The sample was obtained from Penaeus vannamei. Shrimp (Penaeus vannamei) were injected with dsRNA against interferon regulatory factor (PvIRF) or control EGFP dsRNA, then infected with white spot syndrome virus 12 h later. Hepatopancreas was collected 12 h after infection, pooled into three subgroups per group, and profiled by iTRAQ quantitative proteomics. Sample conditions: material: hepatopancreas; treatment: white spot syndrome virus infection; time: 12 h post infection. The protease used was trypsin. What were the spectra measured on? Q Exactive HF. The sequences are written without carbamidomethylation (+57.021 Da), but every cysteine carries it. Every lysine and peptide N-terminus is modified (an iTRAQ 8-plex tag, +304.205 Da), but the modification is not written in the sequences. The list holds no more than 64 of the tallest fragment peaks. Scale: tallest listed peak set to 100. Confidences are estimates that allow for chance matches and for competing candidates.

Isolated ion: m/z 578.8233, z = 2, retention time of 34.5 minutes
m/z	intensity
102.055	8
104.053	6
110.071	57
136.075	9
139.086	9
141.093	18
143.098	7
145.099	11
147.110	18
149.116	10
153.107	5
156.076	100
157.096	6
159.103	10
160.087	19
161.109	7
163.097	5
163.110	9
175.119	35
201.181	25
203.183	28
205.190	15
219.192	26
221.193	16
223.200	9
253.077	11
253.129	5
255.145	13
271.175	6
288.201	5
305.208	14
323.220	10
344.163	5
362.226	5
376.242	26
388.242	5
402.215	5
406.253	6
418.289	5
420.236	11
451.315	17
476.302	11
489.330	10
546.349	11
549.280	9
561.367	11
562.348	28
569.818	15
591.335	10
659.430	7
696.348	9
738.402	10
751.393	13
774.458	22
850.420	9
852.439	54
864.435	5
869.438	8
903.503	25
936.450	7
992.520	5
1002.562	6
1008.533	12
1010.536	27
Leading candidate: TGQFMIR, 70%; else something unlisted, 30%
Precursor neutral mass: 1155.632 Da
What each peak is:
175.119 y1
569.818 p-H2O^2+
305.208 tag ion
751.393 y6
738.402 b4
591.335 b3
549.280 y4-NH3
869.438 b5
271.175 y2-NH3
104.053 imm(M)
406.253 b1
402.215 y3-NH3
288.201 y2